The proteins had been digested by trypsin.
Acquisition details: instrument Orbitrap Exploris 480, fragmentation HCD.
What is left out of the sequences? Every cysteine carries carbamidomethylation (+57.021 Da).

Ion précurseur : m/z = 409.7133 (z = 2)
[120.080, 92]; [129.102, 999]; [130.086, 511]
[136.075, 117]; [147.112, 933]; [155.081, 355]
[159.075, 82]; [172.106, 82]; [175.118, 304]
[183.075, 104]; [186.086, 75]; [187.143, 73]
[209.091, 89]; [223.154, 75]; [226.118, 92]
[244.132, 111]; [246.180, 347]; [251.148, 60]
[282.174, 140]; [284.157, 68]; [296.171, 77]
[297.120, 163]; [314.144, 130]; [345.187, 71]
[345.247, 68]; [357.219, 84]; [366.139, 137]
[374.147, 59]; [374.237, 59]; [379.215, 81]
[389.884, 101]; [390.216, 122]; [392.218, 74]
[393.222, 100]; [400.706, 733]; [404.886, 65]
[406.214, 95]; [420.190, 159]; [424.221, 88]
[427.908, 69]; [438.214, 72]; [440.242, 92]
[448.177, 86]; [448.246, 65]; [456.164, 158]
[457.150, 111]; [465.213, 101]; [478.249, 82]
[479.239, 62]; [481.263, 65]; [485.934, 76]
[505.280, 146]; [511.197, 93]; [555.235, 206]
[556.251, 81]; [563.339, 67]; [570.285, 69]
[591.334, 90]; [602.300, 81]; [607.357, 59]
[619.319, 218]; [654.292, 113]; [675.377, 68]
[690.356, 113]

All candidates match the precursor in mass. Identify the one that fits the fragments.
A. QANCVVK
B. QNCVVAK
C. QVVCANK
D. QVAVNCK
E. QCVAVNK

Option A. Compare the matched b and y ions: 7 for A, 2 for B, 2 for C, 2 for D and 2 for E.

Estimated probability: 0.99
Marked peaks:
y1-H2O: 129.102
y1-NH3: 130.086
y1: 147.112
a2: 172.106
b2-NH3: 183.075
AN internal: 186.086
y2: 246.180
b3-NH3: 297.120
b3: 314.144
y3: 345.247
NCV internal: 374.147
parent-H2O++: 400.706
b4-H2O: 456.164
b4-NH3: 457.150
y4: 505.280
b5-H2O: 555.235
y5: 619.319
y6: 690.356